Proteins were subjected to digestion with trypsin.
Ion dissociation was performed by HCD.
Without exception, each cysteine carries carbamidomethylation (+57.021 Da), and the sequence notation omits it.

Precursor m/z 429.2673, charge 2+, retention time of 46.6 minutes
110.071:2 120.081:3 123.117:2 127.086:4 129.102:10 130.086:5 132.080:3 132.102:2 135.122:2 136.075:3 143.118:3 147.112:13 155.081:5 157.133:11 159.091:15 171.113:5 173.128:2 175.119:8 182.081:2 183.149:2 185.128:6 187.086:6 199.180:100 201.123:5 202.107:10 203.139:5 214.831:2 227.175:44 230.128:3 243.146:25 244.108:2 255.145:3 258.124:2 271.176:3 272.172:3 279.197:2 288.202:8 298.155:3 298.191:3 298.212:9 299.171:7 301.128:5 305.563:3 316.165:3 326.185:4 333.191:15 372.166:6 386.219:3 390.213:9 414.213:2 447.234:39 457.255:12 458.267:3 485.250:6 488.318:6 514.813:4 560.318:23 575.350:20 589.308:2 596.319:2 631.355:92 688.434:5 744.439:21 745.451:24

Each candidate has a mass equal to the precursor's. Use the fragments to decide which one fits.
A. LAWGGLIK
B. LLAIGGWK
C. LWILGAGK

Candidate B: LLAIGGWK. Matched b and y fragment ions: 4 for A, 9 for B and 2 for C.

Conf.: 99%
Interpreted peaks: 199.180: a2+, 631.355: y6+, 227.175: b2+, 447.234: y4+, 560.318: y5+, 744.439: y7+, 333.191: y2+, 159.091: imm. W, 147.112: y1+, 157.133: LA-CO internal, 129.102: y1-H2O+, 390.213: y3+, 298.212: b3+, 299.171: AIGG internal, 185.128: LA internal, 301.128: GGW internal, 171.113: IG internal, 130.086: y1-NH3+, 316.165: y2-NH3+, 143.118: IG-CO internal, 414.213: IGGW internal, 244.108: GW internal